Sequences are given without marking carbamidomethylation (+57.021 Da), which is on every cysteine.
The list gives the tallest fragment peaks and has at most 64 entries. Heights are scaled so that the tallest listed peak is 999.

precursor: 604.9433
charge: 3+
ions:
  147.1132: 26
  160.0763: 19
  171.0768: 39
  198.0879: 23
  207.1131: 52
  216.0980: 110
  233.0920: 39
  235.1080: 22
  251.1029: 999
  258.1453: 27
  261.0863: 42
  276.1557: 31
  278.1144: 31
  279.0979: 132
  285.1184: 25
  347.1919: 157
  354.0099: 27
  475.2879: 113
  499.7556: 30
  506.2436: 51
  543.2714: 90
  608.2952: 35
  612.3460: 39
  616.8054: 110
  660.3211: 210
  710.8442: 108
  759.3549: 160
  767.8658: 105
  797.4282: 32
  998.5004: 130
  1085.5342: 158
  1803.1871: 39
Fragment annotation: 147.1132 = y(1)+; 198.0879 = internal NT-H2O; 207.1131 = internal SF-CO; 216.0980 = internal NT; 235.1080 = internal SF; 251.1029 = a(2)+; 258.1453 = y(2)-H2O+; 261.0863 = b(2)-H2O+; 276.1557 = y(2)+; 278.1144 = internal YN; 279.0979 = b(2)+; 347.1919 = y(3)+; 475.2879 = y(4)+; 499.7556 = y(9)++; 543.2714 = y(10)++; 608.2952 = y(11)-NH3++; 612.3460 = y(5)+; 616.8054 = y(11)++; 660.3211 = y(12)++; 710.8442 = y(13)++; 759.3549 = y(14)-NH3++; 767.8658 = y(14)++; 797.4282 = y(7)+; 998.5004 = y(9)+; 1085.5342 = y(10)+
Interpretation: DYNTSFSNSNAHKAEK
Est. probability: 0.99
Error: +0.3 ppm
Share of listed intensity explained: 93%
Cleavages seen: 12 of 15
Organism: Mus musculus
Precursor neutral mass: 1811.808 Da

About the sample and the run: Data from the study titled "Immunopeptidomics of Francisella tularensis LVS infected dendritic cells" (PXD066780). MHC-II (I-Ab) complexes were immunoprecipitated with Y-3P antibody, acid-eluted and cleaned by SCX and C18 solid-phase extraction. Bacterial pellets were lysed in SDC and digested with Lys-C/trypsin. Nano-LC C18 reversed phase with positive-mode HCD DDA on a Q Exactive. Digestion enzyme: none used. MS instrument: Q Exactive.